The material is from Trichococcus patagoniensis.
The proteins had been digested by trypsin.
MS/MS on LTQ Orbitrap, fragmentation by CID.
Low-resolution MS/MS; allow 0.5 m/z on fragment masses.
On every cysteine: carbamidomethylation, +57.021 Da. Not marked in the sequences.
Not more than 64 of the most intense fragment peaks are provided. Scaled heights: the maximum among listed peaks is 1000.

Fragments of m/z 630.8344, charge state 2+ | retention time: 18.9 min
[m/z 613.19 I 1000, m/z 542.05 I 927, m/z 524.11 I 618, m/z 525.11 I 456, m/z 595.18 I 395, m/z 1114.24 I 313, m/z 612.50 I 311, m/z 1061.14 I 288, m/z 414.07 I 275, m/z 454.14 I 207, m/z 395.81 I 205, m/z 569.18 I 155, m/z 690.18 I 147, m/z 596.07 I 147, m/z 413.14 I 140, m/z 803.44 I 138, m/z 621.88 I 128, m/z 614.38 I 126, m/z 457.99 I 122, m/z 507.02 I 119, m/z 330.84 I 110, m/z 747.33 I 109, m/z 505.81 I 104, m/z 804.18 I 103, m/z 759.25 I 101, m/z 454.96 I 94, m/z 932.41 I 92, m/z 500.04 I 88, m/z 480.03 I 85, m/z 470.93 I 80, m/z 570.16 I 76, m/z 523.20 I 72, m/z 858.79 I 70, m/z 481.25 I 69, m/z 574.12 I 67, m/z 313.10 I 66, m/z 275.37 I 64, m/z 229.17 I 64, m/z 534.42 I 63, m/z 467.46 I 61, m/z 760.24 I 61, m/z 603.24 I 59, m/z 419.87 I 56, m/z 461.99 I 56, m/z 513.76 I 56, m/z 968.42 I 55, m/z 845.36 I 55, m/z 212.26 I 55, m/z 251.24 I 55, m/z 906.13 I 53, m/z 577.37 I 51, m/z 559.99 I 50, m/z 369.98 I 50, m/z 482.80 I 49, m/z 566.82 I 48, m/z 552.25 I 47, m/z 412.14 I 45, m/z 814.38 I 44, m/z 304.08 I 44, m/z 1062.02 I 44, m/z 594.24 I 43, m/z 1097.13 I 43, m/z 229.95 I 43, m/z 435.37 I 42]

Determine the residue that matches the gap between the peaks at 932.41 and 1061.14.
A difference of 128.73 is observed; it matches glutamate (E), residue mass 129.04.

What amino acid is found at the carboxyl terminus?
The residue is lysine (K).

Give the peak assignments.
y6 690.18
y7 +L 803.44
y8 +E 932.41
y9 +E 1061.14
y10²⁺ +K 595.18
b4 457.99
b7 +LGW 814.38
b10 +TAQ 1114.24
b9-H2O 968.42
p-H2O²⁺ 621.88
y9 isotope 1062.02

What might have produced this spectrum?
AKEELGWTAQK
Certainty: 99%

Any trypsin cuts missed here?
Missed cleavages: 1; C-terminal to K2.

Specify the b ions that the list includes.
b4, b7 and b10.

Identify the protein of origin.
UDP-glucose 4-epimerase (C8U37_102143, A0A2T5IQG9), residues 305 to 315.